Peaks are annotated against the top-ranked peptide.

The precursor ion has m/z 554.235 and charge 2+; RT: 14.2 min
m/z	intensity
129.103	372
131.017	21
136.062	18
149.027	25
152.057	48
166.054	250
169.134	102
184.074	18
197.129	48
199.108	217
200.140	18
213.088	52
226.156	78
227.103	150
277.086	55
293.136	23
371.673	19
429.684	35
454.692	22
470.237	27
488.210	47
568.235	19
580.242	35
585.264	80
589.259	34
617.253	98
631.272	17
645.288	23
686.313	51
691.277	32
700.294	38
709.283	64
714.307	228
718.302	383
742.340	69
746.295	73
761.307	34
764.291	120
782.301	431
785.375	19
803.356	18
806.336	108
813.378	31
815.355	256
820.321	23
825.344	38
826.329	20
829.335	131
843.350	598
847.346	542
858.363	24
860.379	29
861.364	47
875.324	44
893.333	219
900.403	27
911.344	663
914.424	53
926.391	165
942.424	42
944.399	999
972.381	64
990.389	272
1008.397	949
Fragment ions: y1 166.054, y6 782.301, y7 911.344, y8 1008.397, b2 197.129, b7 813.378, b8 942.424, y2-H2O 277.086, y5-CH4SO 631.272, y6-CH4SO 718.302, y6-H2O 764.291, y7-CH4SO 847.346, y7-H2O 893.333, y8-CH4SO 944.399, y8-H2O 990.389, a2 169.134, a8 914.424, internal PESR 470.237, internal ESRD 488.210, internal PESRD 585.264, internal PESRDE 714.307
Peptide call: VPESRDEEM[+15.9949], probable, 95%
Formula: C43H70N12O20S
Source protein: Probable helicase senataxin (SETX, Q7Z333)
Position in protein: 919-927
Species: Homo sapiens
Precursor neutral mass: 1106.455 Da
Residues the ladder does not order: S4-E7

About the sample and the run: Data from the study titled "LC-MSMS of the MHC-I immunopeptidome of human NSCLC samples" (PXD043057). Sample: Homo sapiens. Sample conditions: material: lung tumor tissue; clinical group: non-small cell lung carcinoma; extract: MHC class I immunoprecipitation (W6/32), eluted peptides. No protease was added before measurement. Acquired on orbitrap.